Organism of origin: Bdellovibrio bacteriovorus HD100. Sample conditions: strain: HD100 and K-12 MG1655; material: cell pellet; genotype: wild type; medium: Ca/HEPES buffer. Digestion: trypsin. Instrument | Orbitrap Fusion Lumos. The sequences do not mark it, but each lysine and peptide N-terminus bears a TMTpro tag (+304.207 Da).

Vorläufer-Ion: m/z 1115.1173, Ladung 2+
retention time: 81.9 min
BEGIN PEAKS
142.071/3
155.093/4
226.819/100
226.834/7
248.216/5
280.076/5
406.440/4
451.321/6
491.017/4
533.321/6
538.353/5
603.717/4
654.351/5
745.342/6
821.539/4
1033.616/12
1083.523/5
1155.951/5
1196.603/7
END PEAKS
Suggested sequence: EVSSFDNLPDGLISK [90%]
Formula: C87[13C]14H163N19[15N]4O32
Precursor error: +0.7 ppm
Bonds covered: 6 of 14
Precursor neutral mass: 2228.220 Da
Order not shown by the fragments: E1-V2, S3-N7, P9-D10, G11-I13
Assignments: [(451.321, "y1"), (538.353, "y2"), (821.539, "y5"), (1033.616, "y7"), (533.321, "b2"), (1083.523, "b7"), (1196.603, "b8")]